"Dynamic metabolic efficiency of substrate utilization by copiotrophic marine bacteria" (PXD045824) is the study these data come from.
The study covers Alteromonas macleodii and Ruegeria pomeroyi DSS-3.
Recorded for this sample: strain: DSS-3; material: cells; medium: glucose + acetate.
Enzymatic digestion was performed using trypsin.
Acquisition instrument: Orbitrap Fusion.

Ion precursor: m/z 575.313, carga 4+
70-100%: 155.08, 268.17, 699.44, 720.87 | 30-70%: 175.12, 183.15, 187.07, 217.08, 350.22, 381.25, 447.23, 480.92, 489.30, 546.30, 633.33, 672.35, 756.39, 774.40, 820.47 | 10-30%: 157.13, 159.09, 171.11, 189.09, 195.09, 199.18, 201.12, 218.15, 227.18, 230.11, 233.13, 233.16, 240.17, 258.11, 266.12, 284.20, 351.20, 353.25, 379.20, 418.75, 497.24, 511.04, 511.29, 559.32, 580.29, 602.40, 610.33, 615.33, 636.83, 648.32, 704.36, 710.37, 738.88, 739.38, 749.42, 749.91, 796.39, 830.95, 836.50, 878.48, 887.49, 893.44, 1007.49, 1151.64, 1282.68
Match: AGEPGILIAGHMDTVHPIGTLAK (confidence 0.99)
Chemical formula: C102H168N28O30S
Theoretical neutral mass: 2297.2202 Da
Explained intensity: 39%
Backbone bonds with an ion: 12 of 22
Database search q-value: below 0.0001
From protein: Peptidase, M20/M25/M40 family (SPO1215, Q5LU43)
Residues: 72-94
Taxon: Ruegeria pomeroyi
Precursor neutral mass: 2297.223 Da
Residues the ladder does not order: A1-E3, P4-I6, D13-V15, P17-I18, G19-L21, A22-K23
Ions assigned:
y2-NH3 201.12
y2 218.15
a3 230.11
b3 258.11
int AGH 266.12
int PGI 268.17
int GIL 284.20
y7(2+) 350.22
int PGIL 381.25
y8(2+) 418.75
y5 489.30
y20(4+) 511.04
y20(4+) M+1 511.29
y12-NH3(2+) 633.33
y7 699.44
y13(2+) 710.37
y14(2+) 738.88
y14(2+) M+1 739.38
y15(2+) 774.40
y16(2+) 830.95
y8 836.50
y17-H2O(2+) 878.48
y17(2+) 887.49
y11 1151.64
y12 1282.68